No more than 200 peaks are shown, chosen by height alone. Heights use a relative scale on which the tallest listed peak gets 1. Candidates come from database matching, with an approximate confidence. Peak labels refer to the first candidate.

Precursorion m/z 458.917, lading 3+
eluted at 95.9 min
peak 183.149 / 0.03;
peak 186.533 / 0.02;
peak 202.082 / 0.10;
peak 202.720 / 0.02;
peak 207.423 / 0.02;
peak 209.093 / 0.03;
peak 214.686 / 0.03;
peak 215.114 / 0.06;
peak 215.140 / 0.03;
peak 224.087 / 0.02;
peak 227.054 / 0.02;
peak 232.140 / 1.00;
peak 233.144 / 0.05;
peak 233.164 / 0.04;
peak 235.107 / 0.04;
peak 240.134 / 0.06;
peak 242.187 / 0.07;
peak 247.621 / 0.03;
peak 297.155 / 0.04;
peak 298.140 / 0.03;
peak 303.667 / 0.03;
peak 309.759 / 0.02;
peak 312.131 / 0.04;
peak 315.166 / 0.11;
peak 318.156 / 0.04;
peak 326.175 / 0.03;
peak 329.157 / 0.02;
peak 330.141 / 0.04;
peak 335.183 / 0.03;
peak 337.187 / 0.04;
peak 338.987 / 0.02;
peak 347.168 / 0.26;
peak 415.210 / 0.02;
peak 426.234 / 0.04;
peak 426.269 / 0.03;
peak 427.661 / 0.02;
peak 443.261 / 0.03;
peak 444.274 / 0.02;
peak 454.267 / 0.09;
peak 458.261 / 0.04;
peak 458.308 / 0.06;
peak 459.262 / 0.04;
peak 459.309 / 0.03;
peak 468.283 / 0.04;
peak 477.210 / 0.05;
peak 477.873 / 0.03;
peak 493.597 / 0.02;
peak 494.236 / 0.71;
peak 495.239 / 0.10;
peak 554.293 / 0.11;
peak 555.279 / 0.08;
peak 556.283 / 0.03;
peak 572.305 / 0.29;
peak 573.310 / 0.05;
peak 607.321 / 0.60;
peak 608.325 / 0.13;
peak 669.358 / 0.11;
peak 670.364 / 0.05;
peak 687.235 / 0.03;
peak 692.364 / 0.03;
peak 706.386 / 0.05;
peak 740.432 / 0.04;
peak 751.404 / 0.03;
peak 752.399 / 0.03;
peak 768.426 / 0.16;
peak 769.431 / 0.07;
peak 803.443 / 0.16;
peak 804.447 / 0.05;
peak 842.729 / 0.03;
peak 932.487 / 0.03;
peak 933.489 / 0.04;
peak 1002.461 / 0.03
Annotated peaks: 232.140 = y2 | 347.168 = y3 | 494.236 = y4 | 247.621 = y4^2 | 607.321 = y5 | 706.386 = y6 | 803.443 = y7 | 932.487 = y8 | 202.082 = b2 | 315.166 = b3 | 443.261 = b4 | 572.305 = b5 | 669.358 = b6 | 335.183 = b6^2 | 768.426 = b7 | 215.114 = y2-NH3 | 329.157 = y3-H2O | 330.141 = y3-NH3 | 477.210 = y4-NH3 | 297.155 = b3-H2O | 298.140 = b3-NH3 | 426.234 = b4-NH3 | 554.293 = b5-H2O | 555.279 = b5-NH3 | 326.175 = b6-H2O^2 | 751.404 = b7-NH3 | 740.432 = a7 | 242.187 = internal-LK | 454.267 = internal-KEPV | 458.261 = internal-SLKE | 468.283 = internal-LKEP | 233.144 = y2 isotope | 495.239 = y4 isotope | 556.283 = b5-NH3 isotope | 573.310 = b5 isotope | 608.325 = y5 isotope | 670.364 = b6 isotope | 769.431 = b7 isotope | 804.447 = y7 isotope | 933.489 = y8 isotope
First choice: NSLKEPVIFDGR
Posterior probability: 0.99
PTMs: none
Formula: C61H99N17O19
Matched intensity: 84%
Cleavages seen: 9 of 11
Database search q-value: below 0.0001
From protein: UDP-glucose 6-dehydrogenase (CT1177, Q8KD77)
Protein positions: 408-419
Organism: Chlorobaculum tepidum
Observed mass: 1373.729 Da
Order not fixed by the main ion series: N1-S2, G11-R12

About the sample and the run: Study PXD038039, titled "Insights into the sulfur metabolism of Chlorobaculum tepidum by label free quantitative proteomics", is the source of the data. Organism(s): Chlorobaculum tepidum TLS. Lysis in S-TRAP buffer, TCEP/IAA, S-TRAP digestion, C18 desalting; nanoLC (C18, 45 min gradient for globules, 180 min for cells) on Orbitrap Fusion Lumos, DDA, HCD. Recorded for this sample: material: whole cell lysate; time: 40 hours post incubation. The proteins were cleaved with trypsin. Fragmentation was done with HCD.